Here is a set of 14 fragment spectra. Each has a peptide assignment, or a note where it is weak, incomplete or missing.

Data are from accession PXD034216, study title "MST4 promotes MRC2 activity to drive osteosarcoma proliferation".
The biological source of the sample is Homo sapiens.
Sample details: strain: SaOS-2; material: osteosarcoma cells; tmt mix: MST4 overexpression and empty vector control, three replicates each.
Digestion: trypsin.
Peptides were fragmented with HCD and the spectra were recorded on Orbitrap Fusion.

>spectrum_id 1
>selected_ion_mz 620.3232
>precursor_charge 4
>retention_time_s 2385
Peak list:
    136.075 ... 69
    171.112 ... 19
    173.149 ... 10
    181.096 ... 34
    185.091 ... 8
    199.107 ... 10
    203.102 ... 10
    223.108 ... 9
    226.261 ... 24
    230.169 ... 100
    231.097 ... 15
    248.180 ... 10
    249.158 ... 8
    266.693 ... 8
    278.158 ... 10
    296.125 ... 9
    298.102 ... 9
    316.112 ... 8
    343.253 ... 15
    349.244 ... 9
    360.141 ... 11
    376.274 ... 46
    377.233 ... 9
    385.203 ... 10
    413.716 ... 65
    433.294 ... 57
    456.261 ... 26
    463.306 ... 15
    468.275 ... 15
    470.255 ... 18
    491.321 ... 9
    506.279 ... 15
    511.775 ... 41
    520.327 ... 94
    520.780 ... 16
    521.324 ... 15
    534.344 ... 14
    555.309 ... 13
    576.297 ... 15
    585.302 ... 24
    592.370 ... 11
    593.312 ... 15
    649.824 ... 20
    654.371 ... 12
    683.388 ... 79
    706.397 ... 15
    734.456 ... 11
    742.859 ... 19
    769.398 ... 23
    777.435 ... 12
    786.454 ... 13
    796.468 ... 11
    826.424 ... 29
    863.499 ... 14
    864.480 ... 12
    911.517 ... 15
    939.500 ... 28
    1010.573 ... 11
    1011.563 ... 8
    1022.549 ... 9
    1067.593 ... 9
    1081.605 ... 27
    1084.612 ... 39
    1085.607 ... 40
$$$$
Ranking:
1. [TMT6plex]-THSVN[Deamidated]GITEEADPTIYSGK[TMT6plex] | firm, 99%
Mods: a TMT 6/10/11-plex tag on the N-terminus, deamidation on N5 and a TMT 6/10/11-plex tag on K19 | Bonds covered: 15 of 18 | Protein's organism: Homo sapiens
Peak annotations:
230.169 cleaved tag
520.327 y3
683.388 y4
136.075 imm Y
413.716 b6(2+)
433.294 y2
376.274 y1
511.775 b8-H2O(2+)
181.096 internal-PT-H2O
826.424 b6
939.500 b7
585.302 b9(2+)
769.398 b5
649.824 b10(2+)
171.112 internal-GI
742.859 b12(2+)
470.255 b7(2+)
520.780 b8(2+)
576.297 b9-H2O(2+)
231.097 internal-TE
468.275 b2
555.309 b3
654.371 b4
360.141 internal-TEE
796.468 y5
385.203 b5(2+)
199.107 internal-PT
203.102 internal-TE-CO
278.158 b3(2+)
1022.549 b8-H2O
298.102 internal-EAD-H2O
316.112 internal-EAD

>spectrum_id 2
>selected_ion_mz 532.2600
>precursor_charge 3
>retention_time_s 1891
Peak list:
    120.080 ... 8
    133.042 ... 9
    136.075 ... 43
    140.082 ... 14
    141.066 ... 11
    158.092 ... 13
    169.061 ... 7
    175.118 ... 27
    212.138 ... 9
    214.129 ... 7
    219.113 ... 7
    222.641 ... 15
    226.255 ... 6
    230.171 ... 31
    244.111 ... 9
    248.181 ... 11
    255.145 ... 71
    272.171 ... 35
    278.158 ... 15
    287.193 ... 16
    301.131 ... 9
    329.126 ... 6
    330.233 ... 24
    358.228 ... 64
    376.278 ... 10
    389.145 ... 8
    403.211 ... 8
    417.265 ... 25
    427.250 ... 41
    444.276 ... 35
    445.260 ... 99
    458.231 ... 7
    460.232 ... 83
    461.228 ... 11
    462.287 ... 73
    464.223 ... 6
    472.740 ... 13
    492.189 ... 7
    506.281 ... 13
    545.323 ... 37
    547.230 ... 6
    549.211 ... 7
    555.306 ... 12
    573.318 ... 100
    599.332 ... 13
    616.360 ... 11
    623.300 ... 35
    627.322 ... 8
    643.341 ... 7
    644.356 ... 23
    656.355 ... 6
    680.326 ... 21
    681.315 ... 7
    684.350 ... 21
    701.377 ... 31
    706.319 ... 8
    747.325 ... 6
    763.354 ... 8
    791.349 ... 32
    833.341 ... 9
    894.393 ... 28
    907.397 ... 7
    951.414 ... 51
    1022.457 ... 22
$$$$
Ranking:
1. [TMT6plex]-GASQAGMT[Dehydrated]GYGMPR | good, 90%
Mods: a TMT 6/10/11-plex tag on the N-terminus and dehydration on T8 | Bonds covered: 12 of 13
Peak annotations:
573.318 b4
445.260 b3
460.232 y4
255.145 y2-NH3
358.228 b2
951.414 y9
136.075 imm Y
427.250 b3-H2O
545.323 a4
272.171 y2
623.300 y5
230.171 cleaved tag
701.377 b6
894.393 y8
175.118 y1
417.265 a3
330.233 a2
644.356 b5
1022.457 y10
684.350 b6-NH3
287.193 b1
158.092 y1-NH3
555.306 b4-H2O
141.066 internal-T[Dehydrated]G
616.360 a5
403.211 y3
763.354 y7
329.126 internal-GMT[Dehydrated]G

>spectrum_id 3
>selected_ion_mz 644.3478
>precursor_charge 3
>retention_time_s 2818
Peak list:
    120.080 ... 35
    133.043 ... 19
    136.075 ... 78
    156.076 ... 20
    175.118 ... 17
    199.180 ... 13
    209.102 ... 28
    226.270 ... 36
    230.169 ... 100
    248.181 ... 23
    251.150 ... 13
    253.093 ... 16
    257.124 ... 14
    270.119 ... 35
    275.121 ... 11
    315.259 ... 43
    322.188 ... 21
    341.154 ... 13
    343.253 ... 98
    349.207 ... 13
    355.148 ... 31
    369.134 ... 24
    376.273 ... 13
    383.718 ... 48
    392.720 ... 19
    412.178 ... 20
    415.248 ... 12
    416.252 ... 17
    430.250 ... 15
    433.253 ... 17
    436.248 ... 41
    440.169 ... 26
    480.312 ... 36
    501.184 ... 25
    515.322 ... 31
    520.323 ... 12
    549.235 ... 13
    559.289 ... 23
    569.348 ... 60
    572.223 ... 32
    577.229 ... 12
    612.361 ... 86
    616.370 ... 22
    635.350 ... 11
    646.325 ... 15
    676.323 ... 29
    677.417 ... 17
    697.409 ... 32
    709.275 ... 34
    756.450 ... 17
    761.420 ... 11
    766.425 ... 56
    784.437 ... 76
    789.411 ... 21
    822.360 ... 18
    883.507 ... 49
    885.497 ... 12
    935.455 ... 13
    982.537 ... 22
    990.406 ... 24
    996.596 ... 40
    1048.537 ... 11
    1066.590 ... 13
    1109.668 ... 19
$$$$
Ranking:
1. [TMT6plex]-IPEQSVLLLHAC[Carbamidomethyl]AHN | firm, 99%
Mods: a TMT 6/10/11-plex tag on the N-terminus and carbamidomethylation on C12 | Bonds covered: 12 of 14 | Protein's organism: Homo sapiens | Cleavage: one end was not made by the enzyme
Peak annotations:
230.169 cleaved tag
343.253 b1
784.437 b5
569.348 b3
766.425 b5-H2O
883.507 b6
315.259 a1
996.596 b7
270.119 y2
709.275 y6
572.223 y5
697.409 b4
355.148 y6(2+)
440.169 internal-HAC[Carbamidomethyl]A
501.184 y4
369.134 internal-HAC[Carbamidomethyl]
322.188 internal-LHA
1109.668 b8
133.043 imm C(cam)
822.360 y7
253.093 y2-NH3
341.154 y3
935.455 y8
1048.537 y9

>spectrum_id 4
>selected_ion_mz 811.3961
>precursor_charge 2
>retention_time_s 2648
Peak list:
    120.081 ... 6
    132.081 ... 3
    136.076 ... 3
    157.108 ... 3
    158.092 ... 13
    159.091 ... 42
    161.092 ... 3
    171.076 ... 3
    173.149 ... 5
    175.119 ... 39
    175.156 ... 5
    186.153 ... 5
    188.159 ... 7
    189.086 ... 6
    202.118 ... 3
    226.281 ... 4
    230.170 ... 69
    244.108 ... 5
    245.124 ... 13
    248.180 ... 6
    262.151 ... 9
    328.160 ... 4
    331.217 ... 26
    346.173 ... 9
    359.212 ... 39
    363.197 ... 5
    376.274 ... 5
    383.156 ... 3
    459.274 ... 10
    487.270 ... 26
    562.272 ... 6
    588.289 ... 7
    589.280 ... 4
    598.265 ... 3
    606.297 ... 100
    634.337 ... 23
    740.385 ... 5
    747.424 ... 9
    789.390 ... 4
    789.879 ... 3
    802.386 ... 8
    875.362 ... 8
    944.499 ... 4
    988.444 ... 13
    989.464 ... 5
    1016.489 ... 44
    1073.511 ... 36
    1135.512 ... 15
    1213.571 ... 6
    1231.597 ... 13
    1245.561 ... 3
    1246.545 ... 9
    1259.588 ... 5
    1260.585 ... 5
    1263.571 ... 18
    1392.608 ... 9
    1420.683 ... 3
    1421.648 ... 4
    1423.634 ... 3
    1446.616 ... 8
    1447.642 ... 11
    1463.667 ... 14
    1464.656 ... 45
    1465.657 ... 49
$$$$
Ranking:
1. [TMT6plex]-EQFLDGD[Dehydrated]GWTSR | tentative, 45%
2. [TMT6plex]-EQFLD[Dehydrated]GDGWTSR | tentative, 40%
The doubt is over which residue is modified.
Protein's organism: Homo sapiens
Peak annotations for the leading candidate:
606.297 y5
230.170 cleaved tag
1016.489 b7
159.091 imm W
175.119 y1
359.212 b1
1073.511 b8
487.270 b2
331.217 a1
634.337 b3
1263.571 y11
1135.512 y10
988.444 y9
158.092 y1-NH3
1231.597 a9
245.124 y2-NH3
459.274 a2
346.173 y3-NH3
1246.545 y11-NH3
747.424 b4
262.151 y2
875.362 y8
802.386 p-H2O(2+)
588.289 y5-H2O
120.081 imm F
189.086 internal-TS
244.108 internal-GW
363.197 y3
1260.585 b9 isotope
1259.588 b9
1245.561 y11-H2O
383.156 internal-LDGD[Dehydrated]
161.092 internal-TS-CO
171.076 internal-TS-H2O
157.108 y1-H2O

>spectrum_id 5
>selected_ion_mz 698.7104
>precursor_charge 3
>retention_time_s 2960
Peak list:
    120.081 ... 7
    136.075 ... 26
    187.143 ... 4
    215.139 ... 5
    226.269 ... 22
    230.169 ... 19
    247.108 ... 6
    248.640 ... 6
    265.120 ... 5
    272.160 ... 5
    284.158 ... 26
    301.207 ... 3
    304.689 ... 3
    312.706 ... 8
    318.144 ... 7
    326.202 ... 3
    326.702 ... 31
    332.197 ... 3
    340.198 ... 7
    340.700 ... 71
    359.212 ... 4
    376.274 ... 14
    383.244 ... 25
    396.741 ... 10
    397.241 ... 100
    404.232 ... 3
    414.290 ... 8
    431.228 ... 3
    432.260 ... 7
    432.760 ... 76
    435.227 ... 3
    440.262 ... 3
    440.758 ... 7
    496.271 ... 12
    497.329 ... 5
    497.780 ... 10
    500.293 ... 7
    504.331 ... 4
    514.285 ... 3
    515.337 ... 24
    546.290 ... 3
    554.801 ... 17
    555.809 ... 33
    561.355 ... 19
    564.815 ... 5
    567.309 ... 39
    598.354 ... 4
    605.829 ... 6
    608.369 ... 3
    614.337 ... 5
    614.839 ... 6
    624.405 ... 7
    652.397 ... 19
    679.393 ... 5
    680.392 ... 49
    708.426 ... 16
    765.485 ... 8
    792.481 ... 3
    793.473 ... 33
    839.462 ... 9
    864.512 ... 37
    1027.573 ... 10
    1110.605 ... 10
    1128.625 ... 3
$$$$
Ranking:
1. [TMT6plex]-AITHLN[Deamidated]NNFMFGQK[TMT6plex] | fair, 65%
2. [TMT6plex]-AITHLNN[Deamidated]NFMFGQK[TMT6plex] | speculative, 30%
The doubt is over which residue is modified.
Protein's organism: Homo sapiens
Peak annotations for the leading candidate:
326.702 b4(2+)
383.244 b5(2+)
515.337 b3
561.355 y3
652.397 b4
230.169 cleaved tag
554.801 b8(2+)
708.426 y4
376.274 y1
497.780 b7(2+)
839.462 y5
765.485 b5
414.290 b2
624.405 a4
440.758 b6(2+)
120.081 imm F
497.329 b3-H2O
504.331 y2
301.207 b1
546.290 b8-NH3(2+)

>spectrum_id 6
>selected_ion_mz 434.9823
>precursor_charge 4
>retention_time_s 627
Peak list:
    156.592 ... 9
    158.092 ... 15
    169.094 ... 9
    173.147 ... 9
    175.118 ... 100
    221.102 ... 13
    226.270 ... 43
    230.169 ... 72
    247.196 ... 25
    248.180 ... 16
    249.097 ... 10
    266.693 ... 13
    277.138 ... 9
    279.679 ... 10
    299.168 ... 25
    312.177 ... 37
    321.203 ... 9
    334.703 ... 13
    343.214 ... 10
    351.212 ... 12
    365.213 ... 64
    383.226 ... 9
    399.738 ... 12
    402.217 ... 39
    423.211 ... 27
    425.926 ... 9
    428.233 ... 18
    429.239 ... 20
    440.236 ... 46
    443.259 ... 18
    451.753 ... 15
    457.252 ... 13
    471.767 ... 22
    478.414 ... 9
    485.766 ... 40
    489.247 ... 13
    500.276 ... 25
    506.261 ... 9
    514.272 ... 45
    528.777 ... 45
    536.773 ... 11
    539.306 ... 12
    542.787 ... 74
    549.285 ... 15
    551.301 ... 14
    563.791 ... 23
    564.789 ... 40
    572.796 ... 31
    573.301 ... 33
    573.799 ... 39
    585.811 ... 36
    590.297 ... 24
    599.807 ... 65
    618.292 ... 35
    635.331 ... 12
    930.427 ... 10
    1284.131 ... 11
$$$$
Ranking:
1. [TMT6plex]-GSR[Dimethyl]GNPSGGGNVQHR | good, 85%
2. something unlisted | speculative, 15%
Mods: a TMT 6/10/11-plex tag on the N-terminus and dimethylation on R3 | Bonds covered: 10 of 14 | Protein's organism: Homo sapiens
Peak annotations:
175.118 y1
542.787 b10(2+)
230.169 cleaved tag
599.807 b11(2+)
365.213 b5(2+)
440.236 y3
514.272 b9(2+)
485.766 b8(2+)
312.177 y2
423.211 y3-NH3
158.092 y1-NH3
457.252 b7(2+)
539.306 y4
279.679 b3(2+)
156.592 y2(2+)

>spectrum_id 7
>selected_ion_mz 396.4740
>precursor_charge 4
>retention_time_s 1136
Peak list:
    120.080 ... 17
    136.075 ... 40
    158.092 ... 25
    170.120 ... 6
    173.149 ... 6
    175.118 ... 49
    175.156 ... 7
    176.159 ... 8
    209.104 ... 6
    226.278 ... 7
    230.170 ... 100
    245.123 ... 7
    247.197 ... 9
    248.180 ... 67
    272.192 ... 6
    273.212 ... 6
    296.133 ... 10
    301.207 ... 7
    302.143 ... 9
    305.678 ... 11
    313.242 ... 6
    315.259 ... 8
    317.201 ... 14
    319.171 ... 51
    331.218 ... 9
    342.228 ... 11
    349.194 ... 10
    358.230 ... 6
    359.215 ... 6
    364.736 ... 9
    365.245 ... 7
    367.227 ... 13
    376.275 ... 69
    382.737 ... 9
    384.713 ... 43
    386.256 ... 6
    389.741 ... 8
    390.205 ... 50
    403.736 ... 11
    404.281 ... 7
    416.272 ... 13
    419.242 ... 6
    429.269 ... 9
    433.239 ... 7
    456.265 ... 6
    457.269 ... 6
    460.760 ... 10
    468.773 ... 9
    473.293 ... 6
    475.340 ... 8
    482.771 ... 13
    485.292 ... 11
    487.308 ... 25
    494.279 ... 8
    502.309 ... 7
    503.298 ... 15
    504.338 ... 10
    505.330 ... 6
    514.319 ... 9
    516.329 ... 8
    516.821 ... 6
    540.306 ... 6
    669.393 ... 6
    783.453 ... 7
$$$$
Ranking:
1. [TMT6plex]-SAHATAPVNIAGSR at M+2 | firm, 99%
Mods: a TMT 6/10/11-plex tag on the N-terminus | Bonds covered: 9 of 13 | Protein's organism: Homo sapiens
Peak annotations:
230.170 cleaved tag
319.171 y3
390.205 y4
175.118 y1
384.713 b6(2+)
158.092 y1-NH3
503.298 y5
317.201 b1
482.771 b8(2+)
349.194 b5(2+)
302.143 y3-NH3
433.239 b7(2+)
245.123 y2-NH3

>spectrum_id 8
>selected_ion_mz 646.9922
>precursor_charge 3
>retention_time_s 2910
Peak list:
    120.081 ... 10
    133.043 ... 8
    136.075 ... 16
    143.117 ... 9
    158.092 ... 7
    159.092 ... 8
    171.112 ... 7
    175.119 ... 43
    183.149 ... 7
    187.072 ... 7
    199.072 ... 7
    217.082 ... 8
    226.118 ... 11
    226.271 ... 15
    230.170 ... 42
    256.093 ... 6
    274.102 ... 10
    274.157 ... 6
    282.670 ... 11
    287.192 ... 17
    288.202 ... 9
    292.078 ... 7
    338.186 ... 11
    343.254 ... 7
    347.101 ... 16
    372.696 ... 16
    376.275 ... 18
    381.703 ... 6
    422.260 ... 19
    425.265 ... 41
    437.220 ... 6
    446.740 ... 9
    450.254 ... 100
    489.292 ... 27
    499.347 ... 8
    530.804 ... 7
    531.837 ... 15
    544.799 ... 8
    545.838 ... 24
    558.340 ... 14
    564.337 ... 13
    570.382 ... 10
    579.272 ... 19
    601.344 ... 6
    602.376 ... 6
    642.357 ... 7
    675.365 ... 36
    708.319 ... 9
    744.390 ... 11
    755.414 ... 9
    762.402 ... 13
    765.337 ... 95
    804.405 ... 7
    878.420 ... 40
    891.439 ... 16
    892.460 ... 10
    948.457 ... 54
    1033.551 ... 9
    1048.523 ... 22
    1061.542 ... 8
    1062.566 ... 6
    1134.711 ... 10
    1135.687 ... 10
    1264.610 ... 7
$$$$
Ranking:
1. [TMT6plex]-GYPQSEGLLGEC[Carbamidomethyl]MIR | firm, 99%
Mods: a TMT 6/10/11-plex tag on the N-terminus and carbamidomethylation on C12 | Bonds covered: 12 of 14 | Protein's organism: Homo sapiens | Cleavage: one end was not made by the enzyme
Peak annotations:
450.254 b2
765.337 y6
948.457 b7
175.119 y1
230.170 cleaved tag
878.420 y7
675.365 b4
1048.523 y9
579.272 y4
422.260 a2
287.192 b1
347.101 internal-GEC[Carbamidomethyl]
136.075 imm Y
891.439 b6
762.402 b5
226.118 internal-PQ
744.390 b5-H2O
274.102 internal-SEG
288.202 y2
708.319 y5
143.117 internal-GL-CO
1033.551 a8
217.082 internal-SE
1061.542 b8
133.043 imm C(cam)
1264.610 y11
187.072 internal-EG
158.092 y1-NH3
199.072 internal-SE-H2O
292.078 internal-C[Carbamidomethyl]M
171.112 internal-GL
256.093 internal-SEG-H2O

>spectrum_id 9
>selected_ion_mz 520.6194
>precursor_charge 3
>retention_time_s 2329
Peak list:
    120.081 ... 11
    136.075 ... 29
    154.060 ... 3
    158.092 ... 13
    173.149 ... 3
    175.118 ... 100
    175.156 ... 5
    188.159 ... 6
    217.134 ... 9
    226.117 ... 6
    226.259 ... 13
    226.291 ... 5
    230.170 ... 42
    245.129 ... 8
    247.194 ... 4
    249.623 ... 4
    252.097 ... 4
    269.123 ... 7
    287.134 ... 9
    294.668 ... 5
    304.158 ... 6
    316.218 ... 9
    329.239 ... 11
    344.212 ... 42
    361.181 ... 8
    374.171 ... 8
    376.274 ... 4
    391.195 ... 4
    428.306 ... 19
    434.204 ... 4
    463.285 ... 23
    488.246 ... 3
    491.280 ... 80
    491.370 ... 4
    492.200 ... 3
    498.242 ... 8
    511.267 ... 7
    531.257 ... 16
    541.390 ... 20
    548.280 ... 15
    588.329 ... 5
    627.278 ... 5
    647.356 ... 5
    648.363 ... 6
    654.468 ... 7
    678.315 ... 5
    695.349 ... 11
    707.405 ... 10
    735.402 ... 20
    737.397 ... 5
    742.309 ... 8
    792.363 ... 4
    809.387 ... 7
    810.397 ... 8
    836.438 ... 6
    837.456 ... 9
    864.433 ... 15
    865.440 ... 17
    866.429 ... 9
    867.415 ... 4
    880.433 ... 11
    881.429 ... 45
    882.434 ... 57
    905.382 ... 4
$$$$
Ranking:
1. [TMT6plex]-VVLLYDEHGER at M+1 | firm, 99%
Mods: a TMT 6/10/11-plex tag on the N-terminus | Bonds covered: 10 of 10 | Protein's organism: Homo sapiens
Peak annotations:
175.118 y1
230.170 cleaved tag
136.075 imm Y
541.390 b3
428.306 b2
158.092 y1-NH3
329.239 b1
287.134 y2-NH3
498.242 y4
742.309 y6
361.181 y3
654.468 b4
304.158 y2
627.278 y5
905.382 y7
249.623 y4(2+)

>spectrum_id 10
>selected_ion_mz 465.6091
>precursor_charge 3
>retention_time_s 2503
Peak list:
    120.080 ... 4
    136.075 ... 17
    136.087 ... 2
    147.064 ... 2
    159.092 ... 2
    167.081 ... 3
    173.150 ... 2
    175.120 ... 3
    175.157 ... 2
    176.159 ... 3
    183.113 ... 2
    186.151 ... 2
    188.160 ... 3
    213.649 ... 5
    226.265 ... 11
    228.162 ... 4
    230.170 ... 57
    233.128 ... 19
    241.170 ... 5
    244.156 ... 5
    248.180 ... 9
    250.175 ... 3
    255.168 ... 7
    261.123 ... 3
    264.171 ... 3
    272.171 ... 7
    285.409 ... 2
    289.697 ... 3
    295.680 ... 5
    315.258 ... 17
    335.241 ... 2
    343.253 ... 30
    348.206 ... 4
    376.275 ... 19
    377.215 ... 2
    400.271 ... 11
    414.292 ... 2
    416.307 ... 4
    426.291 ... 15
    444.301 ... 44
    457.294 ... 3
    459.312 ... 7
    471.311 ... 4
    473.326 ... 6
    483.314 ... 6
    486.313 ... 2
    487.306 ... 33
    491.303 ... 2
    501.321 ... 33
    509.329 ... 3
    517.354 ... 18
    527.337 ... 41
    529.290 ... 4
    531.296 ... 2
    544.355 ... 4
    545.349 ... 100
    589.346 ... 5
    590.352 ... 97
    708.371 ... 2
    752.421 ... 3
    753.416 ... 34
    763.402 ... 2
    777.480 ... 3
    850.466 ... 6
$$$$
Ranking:
1. [TMT6plex]-ITTPYMT[Dehydrated]K[TMT6plex] | good, 90%
Mods: a TMT 6/10/11-plex tag on the N-terminus, dehydration on T7 and a TMT 6/10/11-plex tag on K8 | Bonds covered: 7 of 7 | Protein's organism: Homo sapiens
Peak annotations:
545.349 b3
590.352 y3
230.170 cleaved tag
444.301 b2
527.337 b3-H2O
753.416 y4
343.253 b1
233.128 internal-PY-CO
376.275 y1
517.354 a3
136.075 imm Y
315.258 a1
426.291 b2-H2O
459.312 y2
850.466 y5
295.680 y3(2+)
416.307 a2
261.123 internal-PY
377.215 y4(2+)

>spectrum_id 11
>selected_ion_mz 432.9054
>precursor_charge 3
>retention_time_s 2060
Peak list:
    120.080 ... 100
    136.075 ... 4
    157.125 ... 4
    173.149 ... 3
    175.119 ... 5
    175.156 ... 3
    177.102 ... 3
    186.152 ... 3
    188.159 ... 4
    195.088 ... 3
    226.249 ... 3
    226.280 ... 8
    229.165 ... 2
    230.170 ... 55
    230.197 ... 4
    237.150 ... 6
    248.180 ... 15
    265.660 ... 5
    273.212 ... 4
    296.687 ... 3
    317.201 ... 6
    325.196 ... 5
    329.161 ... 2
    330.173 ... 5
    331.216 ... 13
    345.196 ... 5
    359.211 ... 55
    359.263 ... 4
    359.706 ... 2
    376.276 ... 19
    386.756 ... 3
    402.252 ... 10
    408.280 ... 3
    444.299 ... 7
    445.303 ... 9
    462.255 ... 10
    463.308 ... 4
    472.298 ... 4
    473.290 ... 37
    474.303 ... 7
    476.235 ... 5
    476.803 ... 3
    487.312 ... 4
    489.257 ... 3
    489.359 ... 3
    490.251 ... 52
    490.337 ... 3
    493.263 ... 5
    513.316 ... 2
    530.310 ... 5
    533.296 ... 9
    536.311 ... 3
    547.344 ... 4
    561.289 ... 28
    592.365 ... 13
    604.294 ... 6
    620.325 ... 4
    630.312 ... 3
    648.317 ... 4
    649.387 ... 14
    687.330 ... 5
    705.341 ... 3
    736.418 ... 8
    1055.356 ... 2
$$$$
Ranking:
1. [TMT6plex]-EMASGFS[Dehydrated]K[TMT6plex] | fair, 80%
2. something unlisted | speculative, 20%
Peak annotations:
120.080 imm F
230.170 cleaved tag
359.211 b1
490.251 b2
561.289 b3
376.276 y1
649.387 y4
331.216 a1
592.365 y3
462.255 a2
445.303 y2
533.296 a3
736.418 y5
325.196 y4(2+)
687.330 b5-H2O
648.317 b4
620.325 a4
630.312 b4-H2O
705.341 b5
296.687 y3(2+)
359.706 y5-H2O(2+)

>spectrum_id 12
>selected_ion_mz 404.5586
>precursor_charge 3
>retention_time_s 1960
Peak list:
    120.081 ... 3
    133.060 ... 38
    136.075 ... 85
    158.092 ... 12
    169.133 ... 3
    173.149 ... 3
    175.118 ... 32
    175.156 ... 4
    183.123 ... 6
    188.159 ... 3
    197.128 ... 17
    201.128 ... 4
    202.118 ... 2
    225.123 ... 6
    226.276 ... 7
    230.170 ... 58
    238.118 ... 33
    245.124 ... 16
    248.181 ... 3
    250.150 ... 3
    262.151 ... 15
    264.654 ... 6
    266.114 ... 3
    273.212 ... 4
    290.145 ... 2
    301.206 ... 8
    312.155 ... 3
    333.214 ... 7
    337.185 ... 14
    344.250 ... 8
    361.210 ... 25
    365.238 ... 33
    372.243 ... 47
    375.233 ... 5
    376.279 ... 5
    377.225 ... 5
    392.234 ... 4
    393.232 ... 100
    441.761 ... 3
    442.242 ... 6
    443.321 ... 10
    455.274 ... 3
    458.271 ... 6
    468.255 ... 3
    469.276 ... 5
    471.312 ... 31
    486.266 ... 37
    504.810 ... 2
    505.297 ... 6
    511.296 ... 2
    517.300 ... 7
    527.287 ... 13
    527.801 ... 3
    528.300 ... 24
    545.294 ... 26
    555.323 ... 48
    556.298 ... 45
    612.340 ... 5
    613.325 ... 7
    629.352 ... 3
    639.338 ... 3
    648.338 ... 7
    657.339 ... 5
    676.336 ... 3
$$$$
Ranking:
1. [TMT6plex]-YYTPT[Dehydrated]ISR | good, 90%
Mods: a TMT 6/10/11-plex tag on the N-terminus and dehydration on T5 | Bonds covered: 7 of 7 | Protein's organism: Homo sapiens
Peak annotations:
393.232 b1
136.075 imm Y
230.170 cleaved tag
555.323 y5
556.298 b2
365.238 a1
175.118 y1
528.300 a2
197.128 internal-T[Dehydrated]I
245.124 y2-NH3
262.151 y2
158.092 y1-NH3
458.271 y4
375.233 y3
657.339 b3
639.338 b3-H2O
629.352 a3
169.133 internal-T[Dehydrated]I-CO

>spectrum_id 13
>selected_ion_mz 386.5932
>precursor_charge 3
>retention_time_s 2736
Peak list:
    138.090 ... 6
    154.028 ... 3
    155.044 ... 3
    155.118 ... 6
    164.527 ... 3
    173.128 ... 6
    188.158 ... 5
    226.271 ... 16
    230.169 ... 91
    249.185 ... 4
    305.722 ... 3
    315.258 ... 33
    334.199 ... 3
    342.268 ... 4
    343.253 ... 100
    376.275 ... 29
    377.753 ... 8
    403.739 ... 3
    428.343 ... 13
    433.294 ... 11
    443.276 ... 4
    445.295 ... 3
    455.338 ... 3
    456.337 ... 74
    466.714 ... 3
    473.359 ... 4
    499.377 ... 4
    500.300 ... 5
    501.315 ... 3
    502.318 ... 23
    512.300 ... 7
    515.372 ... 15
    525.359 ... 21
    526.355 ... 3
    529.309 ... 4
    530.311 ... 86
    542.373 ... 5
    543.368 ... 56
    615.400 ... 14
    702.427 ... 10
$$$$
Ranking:
1. [TMT6plex]-LLSIS[Dehydrated]GK[TMT6plex] | tentative, 60%
2. [TMT6plex]-LLSLS[Dehydrated]GK[TMT6plex] | speculative, 25%
The sequence fits with Ile and with Leu.
Peak annotations for the leading candidate:
343.253 b1
230.169 cleaved tag
456.337 b2
543.368 b3
315.258 a1
376.275 y1
502.318 y3
525.359 b3-H2O
515.372 a3
615.400 y4
428.343 a2
433.294 y2
702.427 y5

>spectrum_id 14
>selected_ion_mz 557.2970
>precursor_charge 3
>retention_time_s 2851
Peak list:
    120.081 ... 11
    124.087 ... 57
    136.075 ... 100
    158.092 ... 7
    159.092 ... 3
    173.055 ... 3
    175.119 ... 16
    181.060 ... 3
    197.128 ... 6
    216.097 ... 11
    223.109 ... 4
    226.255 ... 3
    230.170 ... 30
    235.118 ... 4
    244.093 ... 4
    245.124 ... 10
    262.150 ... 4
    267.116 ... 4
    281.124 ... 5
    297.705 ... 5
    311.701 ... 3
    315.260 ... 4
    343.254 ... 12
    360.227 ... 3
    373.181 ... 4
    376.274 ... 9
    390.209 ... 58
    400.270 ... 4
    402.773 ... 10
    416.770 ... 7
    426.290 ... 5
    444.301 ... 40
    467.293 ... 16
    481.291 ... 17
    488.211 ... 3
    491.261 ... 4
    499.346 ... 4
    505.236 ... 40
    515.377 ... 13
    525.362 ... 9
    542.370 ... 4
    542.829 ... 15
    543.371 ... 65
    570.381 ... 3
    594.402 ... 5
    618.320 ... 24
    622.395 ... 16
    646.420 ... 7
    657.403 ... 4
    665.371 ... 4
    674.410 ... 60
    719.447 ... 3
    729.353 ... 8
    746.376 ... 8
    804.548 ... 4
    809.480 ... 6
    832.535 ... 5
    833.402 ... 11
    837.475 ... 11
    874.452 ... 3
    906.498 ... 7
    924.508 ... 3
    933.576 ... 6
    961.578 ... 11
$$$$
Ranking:
1. [TMT6plex]-LTVMYSQIN[Deamidated]GASR | firm, 99%
Mods: a TMT 6/10/11-plex tag on the N-terminus and deamidation on N9 | Bonds covered: 11 of 12 | Protein's organism: Homo sapiens
Peak annotations:
136.075 imm Y
543.371 b3
674.410 b4
390.209 y4
505.236 y5
444.301 b2
230.170 cleaved tag
618.320 y6
175.119 y1
515.377 a3
343.254 b1
216.097 internal-SQ
837.475 b5
245.124 y2-NH3
525.362 b3-H2O
729.353 y7-NH3
746.376 y7
906.498 b6-H2O
158.092 y1-NH3
809.480 a5
426.290 b2-H2O
262.150 y2
315.260 a1
373.181 y4-NH3
244.093 internal-N[Deamidated]GA
924.508 b6
173.055 internal-N[Deamidated]G
488.211 y5-NH3